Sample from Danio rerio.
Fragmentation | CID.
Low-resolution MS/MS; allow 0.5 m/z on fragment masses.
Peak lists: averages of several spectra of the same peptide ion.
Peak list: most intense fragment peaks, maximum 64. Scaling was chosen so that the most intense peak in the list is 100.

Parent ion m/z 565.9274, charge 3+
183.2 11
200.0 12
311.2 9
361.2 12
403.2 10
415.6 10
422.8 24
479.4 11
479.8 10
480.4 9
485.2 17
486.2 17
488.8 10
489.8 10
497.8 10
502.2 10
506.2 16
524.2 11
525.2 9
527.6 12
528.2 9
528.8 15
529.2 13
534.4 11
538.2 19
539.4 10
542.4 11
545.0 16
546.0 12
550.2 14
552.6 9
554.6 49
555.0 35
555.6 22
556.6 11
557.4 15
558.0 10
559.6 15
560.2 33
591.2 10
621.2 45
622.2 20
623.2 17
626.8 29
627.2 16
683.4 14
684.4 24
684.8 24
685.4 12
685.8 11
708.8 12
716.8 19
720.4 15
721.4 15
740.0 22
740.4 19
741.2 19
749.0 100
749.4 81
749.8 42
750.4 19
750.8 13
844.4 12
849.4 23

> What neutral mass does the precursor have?
Mass (neutral) 1694.760 Da, computed as (m/z − 1.00728) × 3.

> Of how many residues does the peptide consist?
Its length is 14 residues.

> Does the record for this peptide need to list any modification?
Yes. On the peptide: oxidation on M5 and oxidation on M11.

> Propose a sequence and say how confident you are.
AQEDM(ox)KEQVAM(ox)VER - near certain, 99%

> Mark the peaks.
  200.0 b2
  311.2 b3-H2O or y5²⁺
  403.2 y3
  488.8 b8²⁺
  538.2 b9²⁺
  550.2 y4
  560.2 precursor-H2O³⁺
  591.2 b5
  621.2 y5
  622.2 y5 isotope
  626.8 y10²⁺
  684.4 y11²⁺
  720.4 y6
  749.0 y12²⁺

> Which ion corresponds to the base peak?
Ion: y12²⁺. m/z: 749.0. Corresponds to the last 12 residues (EDMKEQVAMVER), charge 2+.

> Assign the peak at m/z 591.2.
The peak at m/z 591.2 is the ion b5, which here means the first 5 residues (AQEDM), charge 1+.

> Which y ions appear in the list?
y3, y4, y5, y6, y10, y11 and y12.